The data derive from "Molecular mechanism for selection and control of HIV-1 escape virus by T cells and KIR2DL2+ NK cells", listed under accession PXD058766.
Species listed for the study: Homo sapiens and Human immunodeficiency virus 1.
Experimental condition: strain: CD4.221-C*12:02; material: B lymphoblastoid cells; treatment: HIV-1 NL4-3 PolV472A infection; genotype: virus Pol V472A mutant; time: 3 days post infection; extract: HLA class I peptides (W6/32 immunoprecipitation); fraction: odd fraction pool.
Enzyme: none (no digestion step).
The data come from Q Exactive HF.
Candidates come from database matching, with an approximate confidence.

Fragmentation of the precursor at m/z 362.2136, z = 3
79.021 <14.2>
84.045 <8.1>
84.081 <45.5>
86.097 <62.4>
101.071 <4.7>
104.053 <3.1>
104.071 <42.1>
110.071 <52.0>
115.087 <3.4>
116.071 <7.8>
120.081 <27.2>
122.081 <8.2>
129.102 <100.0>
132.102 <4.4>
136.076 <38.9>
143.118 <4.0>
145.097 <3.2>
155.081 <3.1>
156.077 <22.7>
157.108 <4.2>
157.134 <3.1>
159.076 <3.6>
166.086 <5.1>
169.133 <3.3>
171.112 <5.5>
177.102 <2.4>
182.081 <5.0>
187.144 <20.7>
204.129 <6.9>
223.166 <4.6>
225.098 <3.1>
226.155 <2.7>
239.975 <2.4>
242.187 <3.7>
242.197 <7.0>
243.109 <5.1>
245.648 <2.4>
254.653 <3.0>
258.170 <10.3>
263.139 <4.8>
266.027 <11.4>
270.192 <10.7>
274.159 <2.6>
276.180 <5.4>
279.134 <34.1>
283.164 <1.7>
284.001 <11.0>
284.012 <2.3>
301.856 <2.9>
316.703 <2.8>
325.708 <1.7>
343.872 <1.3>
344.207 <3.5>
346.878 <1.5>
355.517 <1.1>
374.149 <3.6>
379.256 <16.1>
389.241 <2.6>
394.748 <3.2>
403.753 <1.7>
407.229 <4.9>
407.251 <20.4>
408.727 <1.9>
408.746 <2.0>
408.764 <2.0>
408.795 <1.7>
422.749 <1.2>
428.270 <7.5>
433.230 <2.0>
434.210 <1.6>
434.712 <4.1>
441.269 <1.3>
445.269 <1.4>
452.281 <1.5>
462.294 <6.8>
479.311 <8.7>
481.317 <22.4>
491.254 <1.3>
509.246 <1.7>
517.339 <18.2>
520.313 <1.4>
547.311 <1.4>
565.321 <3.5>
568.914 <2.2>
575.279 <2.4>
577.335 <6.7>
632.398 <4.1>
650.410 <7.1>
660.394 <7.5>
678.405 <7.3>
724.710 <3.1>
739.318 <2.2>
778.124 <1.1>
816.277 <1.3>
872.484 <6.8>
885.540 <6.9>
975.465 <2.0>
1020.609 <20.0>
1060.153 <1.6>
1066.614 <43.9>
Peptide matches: {"RIHTGIKPY": "likely, 65%", "RLHTGIKPY": "long shot, 15%", "RIHTGLKPY": "long shot, 15%"}
The sequence fits with Ile and with Leu.
Neutral mass: 1083.619 Da
Assigned peaks, assuming the first:
y1: 182.081
y2: 279.134
y3: 407.229
y4: 520.313
y5: 577.335
b2: 270.192
b3: 407.251
b3^2: 204.129
b4^2: 254.653
b5: 565.321
b5^2: 283.164
b6: 678.405
b7^2: 403.753
b8^2: 452.281
b3-H2O: 389.241
b4-H2O^2: 245.648
b5-H2O: 547.311
b5-H2O^2: 274.159
b6-H2O: 660.394
b7-H2O^2: 394.748
b8-H2O: 885.540
a2: 242.197
a3: 379.256
a6: 650.410
imm(K-NH3): 84.081
imm(L/I): 86.097
imm(H): 110.071
imm(Y): 136.076